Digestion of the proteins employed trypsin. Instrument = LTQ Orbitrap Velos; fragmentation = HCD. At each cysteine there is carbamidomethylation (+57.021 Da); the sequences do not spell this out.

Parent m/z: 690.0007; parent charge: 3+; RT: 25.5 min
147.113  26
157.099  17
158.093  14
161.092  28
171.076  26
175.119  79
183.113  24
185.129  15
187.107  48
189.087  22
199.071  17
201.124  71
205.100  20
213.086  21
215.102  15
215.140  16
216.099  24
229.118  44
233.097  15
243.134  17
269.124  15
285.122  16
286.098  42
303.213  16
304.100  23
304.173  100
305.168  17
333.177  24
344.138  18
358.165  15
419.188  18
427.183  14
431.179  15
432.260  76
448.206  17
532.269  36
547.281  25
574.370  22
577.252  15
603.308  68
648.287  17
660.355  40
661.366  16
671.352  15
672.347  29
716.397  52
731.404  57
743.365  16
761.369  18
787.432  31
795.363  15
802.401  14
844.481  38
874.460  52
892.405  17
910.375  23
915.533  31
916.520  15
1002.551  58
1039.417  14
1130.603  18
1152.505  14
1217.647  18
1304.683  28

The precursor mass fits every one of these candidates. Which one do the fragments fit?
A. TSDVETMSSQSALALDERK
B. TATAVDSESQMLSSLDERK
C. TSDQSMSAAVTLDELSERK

Final answer: A, TSDVETMSSQSALALDERK. b and y ions with a match: 13 for A, 5 for B and 4 for C.

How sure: 0.99
Fragment annotation: 147.113 [y1], 303.213 [y2], 432.260 [y3], 547.281 [y4], 660.355 [y5], 731.404 [y6], 844.481 [y7], 915.533 [y8], 1002.551 [y9], 1130.603 [y10], 1217.647 [y11], 1304.683 [y12], 189.087 [b2], 171.076 [b2-H2O], 286.098 [b3-H2O], 161.092 [a2], 431.179 [SDVE internal]